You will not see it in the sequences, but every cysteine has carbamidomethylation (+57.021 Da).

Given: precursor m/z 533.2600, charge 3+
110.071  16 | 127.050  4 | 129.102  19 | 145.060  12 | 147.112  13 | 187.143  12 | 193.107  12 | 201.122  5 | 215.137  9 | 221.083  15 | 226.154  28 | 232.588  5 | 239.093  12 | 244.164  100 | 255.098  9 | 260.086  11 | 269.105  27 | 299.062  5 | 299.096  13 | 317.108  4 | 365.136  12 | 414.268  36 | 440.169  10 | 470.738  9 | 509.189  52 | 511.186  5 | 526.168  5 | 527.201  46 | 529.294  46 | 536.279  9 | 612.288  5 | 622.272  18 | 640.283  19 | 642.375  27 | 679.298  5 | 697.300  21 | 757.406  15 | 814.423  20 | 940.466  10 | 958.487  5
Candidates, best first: {"HMNGSLGSGDIDGLPK": "probable"}
Modified residues: none; Monoisotopic mass: 1596.7566 Da; Explained intensity: 87%; Bond coverage: 12 of 15
Annotation: 110.07: immonium H, 127.05: internal GS-H2O, 129.10: y1-H2O, 145.06: internal GS, 147.11: y1, 201.12: internal SL, 226.15: y2-H2O, 244.16: y2, 255.10: b5-H2O 2+, 260.09: internal SGD, 269.11: b2, 317.11: internal GSGD, 365.14: b3-H2O, 414.27: y4, 440.17: b4, 470.74: y10-H2O 2+, 509.19: b5-H2O, 527.20: b5, 529.29: y5, 536.28: y11 2+, 612.29: a6, 622.27: b6-H2O, 640.28: b6, 642.38: y6, 679.30: b7-H2O, 697.30: b7, 757.41: y7, 814.42: y8, 940.47: y10-H2O, 958.49: y10

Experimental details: Sample source (organism): Homo sapiens. Method used for fragmentation: HCD.